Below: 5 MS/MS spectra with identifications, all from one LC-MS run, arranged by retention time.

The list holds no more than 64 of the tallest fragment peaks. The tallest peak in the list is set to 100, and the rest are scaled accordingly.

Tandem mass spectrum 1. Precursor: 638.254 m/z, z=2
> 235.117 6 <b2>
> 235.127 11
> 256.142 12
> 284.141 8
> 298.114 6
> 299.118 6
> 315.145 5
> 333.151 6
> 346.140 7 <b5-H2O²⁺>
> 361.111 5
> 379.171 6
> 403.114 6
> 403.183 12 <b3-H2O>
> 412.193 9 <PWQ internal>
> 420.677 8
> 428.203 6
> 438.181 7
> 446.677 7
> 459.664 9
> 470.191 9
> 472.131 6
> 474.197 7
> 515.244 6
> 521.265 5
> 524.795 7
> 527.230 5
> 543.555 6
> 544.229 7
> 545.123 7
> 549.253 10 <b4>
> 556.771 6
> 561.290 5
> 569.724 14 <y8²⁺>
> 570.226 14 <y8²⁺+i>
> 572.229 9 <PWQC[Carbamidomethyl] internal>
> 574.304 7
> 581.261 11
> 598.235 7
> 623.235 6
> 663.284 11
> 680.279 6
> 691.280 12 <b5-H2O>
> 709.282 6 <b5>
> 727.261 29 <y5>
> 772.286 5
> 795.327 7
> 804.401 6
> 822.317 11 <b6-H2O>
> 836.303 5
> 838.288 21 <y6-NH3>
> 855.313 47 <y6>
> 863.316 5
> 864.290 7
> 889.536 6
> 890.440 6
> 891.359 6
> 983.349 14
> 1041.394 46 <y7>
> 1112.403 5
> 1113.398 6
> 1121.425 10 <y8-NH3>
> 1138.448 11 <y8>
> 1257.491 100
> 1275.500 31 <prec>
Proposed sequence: HPWQC[Carbamidomethyl]MC[Carbamidomethyl]EK
Confidence in the match: near certain, 99%

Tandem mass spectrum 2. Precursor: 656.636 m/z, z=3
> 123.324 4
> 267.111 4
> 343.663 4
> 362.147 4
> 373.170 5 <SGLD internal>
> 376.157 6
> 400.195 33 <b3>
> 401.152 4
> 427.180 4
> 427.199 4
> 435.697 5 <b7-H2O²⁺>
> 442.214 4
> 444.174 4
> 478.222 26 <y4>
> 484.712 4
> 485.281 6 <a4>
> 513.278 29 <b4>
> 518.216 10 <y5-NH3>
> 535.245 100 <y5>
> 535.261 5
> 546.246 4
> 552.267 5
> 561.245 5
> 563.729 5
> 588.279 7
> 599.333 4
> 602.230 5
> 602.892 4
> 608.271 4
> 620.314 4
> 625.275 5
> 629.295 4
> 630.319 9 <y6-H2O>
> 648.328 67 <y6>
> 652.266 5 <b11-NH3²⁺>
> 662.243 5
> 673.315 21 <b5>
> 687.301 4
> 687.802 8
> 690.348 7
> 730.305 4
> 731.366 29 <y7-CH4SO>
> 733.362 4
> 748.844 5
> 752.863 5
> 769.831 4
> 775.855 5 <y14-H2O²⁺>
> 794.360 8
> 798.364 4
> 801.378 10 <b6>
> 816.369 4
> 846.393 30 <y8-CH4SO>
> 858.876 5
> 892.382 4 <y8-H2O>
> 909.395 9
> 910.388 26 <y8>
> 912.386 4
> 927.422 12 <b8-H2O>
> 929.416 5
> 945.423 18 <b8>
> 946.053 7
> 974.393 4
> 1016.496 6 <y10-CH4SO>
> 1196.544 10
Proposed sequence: VHYLC[Carbamidomethyl]QSGLDM[Oxidation]LGSSER
Confidence in the match: near certain, 99%

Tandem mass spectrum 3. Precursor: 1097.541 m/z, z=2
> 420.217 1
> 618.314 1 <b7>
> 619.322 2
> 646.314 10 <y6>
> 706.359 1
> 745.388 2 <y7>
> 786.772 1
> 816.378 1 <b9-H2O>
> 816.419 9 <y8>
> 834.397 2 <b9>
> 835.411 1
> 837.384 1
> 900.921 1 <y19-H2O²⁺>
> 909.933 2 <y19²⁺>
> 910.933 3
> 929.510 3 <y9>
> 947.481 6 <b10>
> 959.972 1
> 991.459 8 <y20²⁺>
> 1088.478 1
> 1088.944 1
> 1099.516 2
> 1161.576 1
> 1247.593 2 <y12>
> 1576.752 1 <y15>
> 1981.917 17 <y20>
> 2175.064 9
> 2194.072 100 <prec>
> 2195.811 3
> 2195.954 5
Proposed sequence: IVYGGGASEISC[Carbamidomethyl]ALAVNQAADK
Confidence in the match: very likely, 90%

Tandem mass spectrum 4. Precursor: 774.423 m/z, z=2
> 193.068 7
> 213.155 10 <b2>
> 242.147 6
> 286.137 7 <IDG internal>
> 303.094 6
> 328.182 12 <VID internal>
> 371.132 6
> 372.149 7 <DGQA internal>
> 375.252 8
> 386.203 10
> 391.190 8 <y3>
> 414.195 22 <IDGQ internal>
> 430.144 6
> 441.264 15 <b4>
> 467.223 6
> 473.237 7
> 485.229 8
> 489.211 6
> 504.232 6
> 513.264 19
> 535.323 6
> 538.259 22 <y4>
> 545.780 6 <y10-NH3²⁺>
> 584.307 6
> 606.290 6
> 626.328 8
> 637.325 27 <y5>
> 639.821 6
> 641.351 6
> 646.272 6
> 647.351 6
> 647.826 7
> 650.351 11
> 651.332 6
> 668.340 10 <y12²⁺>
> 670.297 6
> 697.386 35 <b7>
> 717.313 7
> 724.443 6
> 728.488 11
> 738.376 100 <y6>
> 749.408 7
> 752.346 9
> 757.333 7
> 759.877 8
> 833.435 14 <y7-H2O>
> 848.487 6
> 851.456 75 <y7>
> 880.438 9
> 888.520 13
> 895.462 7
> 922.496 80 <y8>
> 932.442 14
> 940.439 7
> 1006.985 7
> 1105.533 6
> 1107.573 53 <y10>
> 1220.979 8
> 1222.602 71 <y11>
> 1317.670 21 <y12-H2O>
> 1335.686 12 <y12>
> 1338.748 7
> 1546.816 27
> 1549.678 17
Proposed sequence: LVIDGQAITVFSER
Confidence in the match: near certain, 99%

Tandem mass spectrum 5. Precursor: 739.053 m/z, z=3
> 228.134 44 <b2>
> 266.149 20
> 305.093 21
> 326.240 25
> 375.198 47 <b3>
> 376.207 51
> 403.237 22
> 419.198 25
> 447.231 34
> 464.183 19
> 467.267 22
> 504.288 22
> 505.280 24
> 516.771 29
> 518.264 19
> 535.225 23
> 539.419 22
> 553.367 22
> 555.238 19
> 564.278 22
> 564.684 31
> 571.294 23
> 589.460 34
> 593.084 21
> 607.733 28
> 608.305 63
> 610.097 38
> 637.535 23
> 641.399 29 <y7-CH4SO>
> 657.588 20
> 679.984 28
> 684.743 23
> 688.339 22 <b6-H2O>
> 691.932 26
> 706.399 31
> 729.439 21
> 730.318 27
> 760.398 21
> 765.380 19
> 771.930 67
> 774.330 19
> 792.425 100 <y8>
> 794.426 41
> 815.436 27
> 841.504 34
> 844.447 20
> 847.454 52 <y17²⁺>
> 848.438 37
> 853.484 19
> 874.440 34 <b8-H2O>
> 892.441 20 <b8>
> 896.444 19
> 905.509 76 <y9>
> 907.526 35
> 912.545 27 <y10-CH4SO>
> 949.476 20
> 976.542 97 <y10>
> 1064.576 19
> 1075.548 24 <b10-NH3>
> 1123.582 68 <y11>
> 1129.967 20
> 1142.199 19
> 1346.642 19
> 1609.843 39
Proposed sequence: NIFFSPVSISM[Oxidation]ALSM[Oxidation]LAVGAK
Confidence in the match: very likely, 90%

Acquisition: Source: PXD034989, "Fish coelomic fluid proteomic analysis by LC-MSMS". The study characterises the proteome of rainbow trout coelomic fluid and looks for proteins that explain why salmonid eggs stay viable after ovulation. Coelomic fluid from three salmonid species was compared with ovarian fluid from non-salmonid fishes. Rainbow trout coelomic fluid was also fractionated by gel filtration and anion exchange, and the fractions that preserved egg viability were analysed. The sample was digested using trypsin. The data come from timsTOF Pro.